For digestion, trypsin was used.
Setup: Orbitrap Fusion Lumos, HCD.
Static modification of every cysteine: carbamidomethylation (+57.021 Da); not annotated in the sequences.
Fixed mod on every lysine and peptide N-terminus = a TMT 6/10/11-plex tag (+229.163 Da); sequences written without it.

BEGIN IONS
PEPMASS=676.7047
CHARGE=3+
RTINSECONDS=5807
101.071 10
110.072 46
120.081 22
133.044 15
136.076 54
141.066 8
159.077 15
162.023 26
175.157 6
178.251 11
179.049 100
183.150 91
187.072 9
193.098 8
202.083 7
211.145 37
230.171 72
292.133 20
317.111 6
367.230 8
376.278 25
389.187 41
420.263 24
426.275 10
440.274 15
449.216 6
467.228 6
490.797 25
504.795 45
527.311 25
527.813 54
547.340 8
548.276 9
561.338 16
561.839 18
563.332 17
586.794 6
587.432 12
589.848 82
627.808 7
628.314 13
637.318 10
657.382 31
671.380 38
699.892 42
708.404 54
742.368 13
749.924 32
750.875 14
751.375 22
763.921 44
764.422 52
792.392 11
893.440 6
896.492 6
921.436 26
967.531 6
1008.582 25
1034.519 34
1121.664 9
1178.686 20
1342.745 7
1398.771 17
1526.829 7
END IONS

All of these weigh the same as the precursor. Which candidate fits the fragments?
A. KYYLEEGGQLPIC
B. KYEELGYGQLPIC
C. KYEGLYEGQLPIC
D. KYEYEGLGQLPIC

Choice B (KYEELGYGQLPIC).

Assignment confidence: secure
Matched peaks: 101.071 (imm(Q)), 133.044 (imm(C(cam))), 136.076 (imm(Y)), 179.049 (y1), 230.171 (tag ion), 292.133 (y2), 389.187 (y3), 440.274 (b3++), 504.795 (b4++), 561.338 (b5++), 561.839 (b5++ isotope), 587.432 (b1), 589.848 (b6++), 671.380 (b7++), 699.892 (b8++), 763.921 (b9++), 764.422 (b9++ isotope), 1008.582 (b4), 1121.664 (b5), 1178.686 (b6), 1398.771 (b8), 1526.829 (b9)